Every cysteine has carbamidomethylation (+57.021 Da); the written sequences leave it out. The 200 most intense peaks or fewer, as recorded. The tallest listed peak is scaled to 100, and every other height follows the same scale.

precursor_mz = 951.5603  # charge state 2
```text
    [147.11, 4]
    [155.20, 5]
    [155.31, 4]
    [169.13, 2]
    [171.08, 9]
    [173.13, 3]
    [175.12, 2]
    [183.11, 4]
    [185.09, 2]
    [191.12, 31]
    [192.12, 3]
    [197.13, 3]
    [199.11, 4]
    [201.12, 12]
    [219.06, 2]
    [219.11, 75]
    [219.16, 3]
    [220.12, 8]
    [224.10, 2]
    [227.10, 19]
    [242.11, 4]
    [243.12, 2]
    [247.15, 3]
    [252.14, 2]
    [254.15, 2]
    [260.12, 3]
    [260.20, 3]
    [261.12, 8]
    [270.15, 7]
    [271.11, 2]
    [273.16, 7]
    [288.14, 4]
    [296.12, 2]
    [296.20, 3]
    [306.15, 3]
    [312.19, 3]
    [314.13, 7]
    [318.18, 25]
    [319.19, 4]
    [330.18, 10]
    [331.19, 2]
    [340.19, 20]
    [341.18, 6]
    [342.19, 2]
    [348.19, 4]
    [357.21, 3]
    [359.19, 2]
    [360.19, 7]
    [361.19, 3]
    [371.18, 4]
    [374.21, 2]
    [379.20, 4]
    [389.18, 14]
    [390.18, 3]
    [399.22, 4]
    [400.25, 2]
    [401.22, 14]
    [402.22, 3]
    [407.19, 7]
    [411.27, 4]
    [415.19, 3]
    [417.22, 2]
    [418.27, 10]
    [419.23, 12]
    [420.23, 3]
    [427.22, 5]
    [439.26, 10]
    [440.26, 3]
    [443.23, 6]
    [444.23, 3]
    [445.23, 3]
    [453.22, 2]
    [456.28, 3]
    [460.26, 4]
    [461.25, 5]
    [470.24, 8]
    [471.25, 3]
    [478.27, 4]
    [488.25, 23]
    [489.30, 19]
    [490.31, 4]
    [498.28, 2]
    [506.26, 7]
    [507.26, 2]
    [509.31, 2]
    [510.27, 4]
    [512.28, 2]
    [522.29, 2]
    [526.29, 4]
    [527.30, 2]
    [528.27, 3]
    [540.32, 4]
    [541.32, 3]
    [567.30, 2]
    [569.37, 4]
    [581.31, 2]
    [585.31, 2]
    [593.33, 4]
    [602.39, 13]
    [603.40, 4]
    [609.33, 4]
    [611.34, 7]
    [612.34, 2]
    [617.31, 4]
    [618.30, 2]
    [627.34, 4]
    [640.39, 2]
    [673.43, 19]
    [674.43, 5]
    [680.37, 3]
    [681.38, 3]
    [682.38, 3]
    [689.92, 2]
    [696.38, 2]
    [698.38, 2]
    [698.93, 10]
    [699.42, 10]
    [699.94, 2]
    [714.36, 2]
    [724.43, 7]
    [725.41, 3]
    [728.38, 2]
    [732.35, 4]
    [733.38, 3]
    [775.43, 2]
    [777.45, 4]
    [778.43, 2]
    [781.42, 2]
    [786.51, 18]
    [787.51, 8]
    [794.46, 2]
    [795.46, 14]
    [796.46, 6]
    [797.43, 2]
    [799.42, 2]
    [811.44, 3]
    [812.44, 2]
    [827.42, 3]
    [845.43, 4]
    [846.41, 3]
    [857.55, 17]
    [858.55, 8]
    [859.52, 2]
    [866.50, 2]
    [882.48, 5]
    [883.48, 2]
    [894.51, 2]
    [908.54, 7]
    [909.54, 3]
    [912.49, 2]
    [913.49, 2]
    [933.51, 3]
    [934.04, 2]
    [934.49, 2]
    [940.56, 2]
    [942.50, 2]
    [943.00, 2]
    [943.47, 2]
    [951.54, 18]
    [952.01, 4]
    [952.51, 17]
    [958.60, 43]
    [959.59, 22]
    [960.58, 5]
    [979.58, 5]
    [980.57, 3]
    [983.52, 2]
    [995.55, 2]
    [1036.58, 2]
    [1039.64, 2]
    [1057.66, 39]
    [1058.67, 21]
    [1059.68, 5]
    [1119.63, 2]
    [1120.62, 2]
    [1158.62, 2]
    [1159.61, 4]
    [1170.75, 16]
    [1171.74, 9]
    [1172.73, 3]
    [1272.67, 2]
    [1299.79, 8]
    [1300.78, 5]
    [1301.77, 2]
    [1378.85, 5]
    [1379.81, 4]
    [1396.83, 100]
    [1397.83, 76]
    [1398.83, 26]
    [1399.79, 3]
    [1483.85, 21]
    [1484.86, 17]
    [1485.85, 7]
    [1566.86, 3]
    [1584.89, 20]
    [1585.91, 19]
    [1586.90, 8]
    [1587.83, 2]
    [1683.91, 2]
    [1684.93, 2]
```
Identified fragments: 147.11 y1, 260.20 y2, 418.27 y4, 489.30 y5, 602.39 y6, 673.43 y7, 786.51 y8, 857.55 y9, 958.60 y10, 1057.66 y11, 1170.75 y12, 1299.79 y13, 1396.83 y14, 698.93 y14++, 219.11 b2, 318.18 b3, 419.23 b4, 506.26 b5, 732.35 b7, 845.43 b8, 400.25 y4-H2O, 1039.64 y11-H2O, 1378.85 y14-H2O, 1379.81 y14-NH3, 689.92 y14-H2O++, 401.22 b4-H2O, 488.25 b5-H2O, 585.31 b6-H2O, 714.36 b7-H2O, 827.42 b8-H2O, 191.12 a2, 173.13 int VT-CO, 183.11 int VT-H2O, 185.09 int SP, 199.11 int PE-CO, 201.12 int VT, 227.10 int PE, 247.15 int FV, 330.18 int FVT-H2O, 340.19 int PEI, 348.19 int FVT, 427.22 int SPEI, 439.26 int PEIV, 611.34 int PEIVTA, 192.12 a2 13C, 220.12 b2 13C, 319.19 b3 13C, 331.19 int FVT-H2O 13C, 402.22 b4-H2O 13C, 420.23 b4 13C, 440.26 int PEIV 13C, 490.31 y5 13C, 603.40 y6 13C, 674.43 y7 13C, 787.51 y8 13C, 858.55 y9 13C, 1058.67 y11 13C, 1059.68 y11 13C2, 1397.83 y14 13C, 1398.83 y14 13C2
Call: AFVTSPEIVTALAIAGTLK [near certain, 99%]
Modifications: none | Theoretical neutral mass: 1901.0874 Da | Intensity explained: 58% | Cleavages seen: 16 of 18 | Taxon: Homo sapiens | Observed mass: 1901.106 Da | Specificity: one end was not made by the enzyme | Residues the ladder does not order: A1-F2, G16-T17

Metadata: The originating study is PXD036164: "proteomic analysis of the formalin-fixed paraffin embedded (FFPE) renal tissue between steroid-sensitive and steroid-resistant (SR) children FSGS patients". The sample under study is from Homo sapiens. Experimental condition: material: kidney biopsy, formalin-fixed paraffin-embedded; clinical group: focal segmental glomerulosclerosis (children). The proteins underwent trypsin digestion. Fragment spectra were generated by HCD and measured on Q Exactive HF.